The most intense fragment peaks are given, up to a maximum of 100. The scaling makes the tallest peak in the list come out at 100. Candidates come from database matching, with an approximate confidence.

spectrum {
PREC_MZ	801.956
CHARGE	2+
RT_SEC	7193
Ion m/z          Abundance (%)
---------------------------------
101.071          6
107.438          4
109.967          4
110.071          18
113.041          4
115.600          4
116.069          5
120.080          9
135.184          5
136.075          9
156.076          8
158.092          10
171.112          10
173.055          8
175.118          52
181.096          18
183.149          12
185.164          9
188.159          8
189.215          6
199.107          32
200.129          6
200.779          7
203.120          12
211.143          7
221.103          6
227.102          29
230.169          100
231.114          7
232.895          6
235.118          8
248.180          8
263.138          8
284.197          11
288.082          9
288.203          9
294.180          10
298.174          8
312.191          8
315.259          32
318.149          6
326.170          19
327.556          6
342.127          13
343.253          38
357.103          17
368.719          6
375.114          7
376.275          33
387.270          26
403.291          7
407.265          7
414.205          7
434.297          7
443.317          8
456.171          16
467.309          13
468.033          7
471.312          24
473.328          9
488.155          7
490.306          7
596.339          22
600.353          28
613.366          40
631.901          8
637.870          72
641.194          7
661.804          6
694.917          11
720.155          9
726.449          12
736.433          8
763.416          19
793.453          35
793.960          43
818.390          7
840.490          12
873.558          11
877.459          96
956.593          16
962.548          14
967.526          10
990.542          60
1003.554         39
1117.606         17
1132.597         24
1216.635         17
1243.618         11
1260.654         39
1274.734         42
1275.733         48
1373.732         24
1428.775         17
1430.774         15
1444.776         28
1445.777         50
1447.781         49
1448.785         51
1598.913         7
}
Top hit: (tmt)-LQEYNIPEVIR (99%)
Modifications: a TMT 6/10/11-plex tag on the N-terminus
Calculated monoisotopic mass: 1601.8980 Da
Explained intensity: 41%
Bond coverage: 9 of 10
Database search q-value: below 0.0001
From protein: Phosphatidate cytidylyltransferase (CDS2, A0ABI7XMI4)
Protein positions: 312-322
Observed mass: 1601.897 Da
Residues whose order the peaks leave open: P7-E8
Peak identities:
175.12	y1
288.20	y2
387.27	y3
613.37	y5
726.45	y6
840.49	y7
1003.55	y8
1132.60	y9
1260.65	y10
343.25	b1
471.31	b2
600.35	b3
763.42	b4
877.46	b5
990.54	b6
1216.64	b8
158.09	y1-NH3
596.34	y5-NH3
1243.62	y10-NH3
315.26	a1
443.32	a2
962.55	a6
326.17	PEV internal
101.07	immonium Q
136.08	immonium Y
230.17	intact tag

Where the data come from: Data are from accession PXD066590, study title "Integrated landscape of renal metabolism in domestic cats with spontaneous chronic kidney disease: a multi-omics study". Sample species: Felis catus. Experimental condition: material: kidney cortex. Protease: trypsin. Spectra were acquired on Orbitrap Fusion Lumos.